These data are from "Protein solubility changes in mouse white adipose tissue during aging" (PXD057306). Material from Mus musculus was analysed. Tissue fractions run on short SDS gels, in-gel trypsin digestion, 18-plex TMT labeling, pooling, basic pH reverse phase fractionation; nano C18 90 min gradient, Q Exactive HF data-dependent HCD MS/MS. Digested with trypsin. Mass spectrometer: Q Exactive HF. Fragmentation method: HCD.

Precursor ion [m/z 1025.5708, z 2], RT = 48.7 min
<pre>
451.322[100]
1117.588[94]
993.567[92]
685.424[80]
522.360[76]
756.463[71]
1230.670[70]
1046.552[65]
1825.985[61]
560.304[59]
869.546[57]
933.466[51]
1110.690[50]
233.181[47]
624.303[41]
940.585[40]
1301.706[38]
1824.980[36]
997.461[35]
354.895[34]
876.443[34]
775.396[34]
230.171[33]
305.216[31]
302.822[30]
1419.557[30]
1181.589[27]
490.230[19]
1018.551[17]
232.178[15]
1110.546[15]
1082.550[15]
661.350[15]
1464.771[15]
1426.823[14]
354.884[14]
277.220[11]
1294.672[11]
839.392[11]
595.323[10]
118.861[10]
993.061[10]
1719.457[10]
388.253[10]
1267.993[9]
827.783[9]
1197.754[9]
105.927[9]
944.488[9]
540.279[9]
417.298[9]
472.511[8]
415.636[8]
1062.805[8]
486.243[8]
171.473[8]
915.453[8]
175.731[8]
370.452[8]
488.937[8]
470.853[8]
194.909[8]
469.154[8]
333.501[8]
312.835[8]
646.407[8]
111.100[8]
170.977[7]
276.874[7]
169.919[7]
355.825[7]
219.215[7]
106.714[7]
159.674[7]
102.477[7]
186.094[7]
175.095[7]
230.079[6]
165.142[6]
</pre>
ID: (+304.21)-M(+15.99)GDTNTGLALAYAK(+304.21) (near certain)
Precursor error: +10.2 ppm
Backbone bonds with an ion: 10 of 13
Protein match: von Willebrand factor A domain-containing protein 1 (Vwa1, Q8R2Z5)
Measured neutral mass: 2049.127 Da
Residues whose order the peaks leave open: M1-D3, T4-N5
Peak labels: [(451.322, "y1"), (522.360, "y2"), (685.424, "y3"), (756.463, "y4"), (869.546, "y5"), (940.585, "y6"), (1110.690, "y8"), (1426.823, "y11"), (624.303, "b3"), (839.392, "b5"), (997.461, "b7"), (1110.546, "b8"), (1181.589, "b9"), (1294.672, "b10"), (560.304, "b3-CH4SO"), (661.350, "b4-CH4SO"), (775.396, "b5-CH4SO"), (876.443, "b6-CH4SO"), (933.466, "b7-CH4SO"), (1046.552, "b8-CH4SO"), (1117.588, "b9-CH4SO"), (1230.670, "b10-CH4SO"), (1301.706, "b11-CH4SO"), (1464.771, "b12-CH4SO"), (1082.550, "a8"), (993.567, "precursor-CH4SO++"), (305.216, "whole tag")]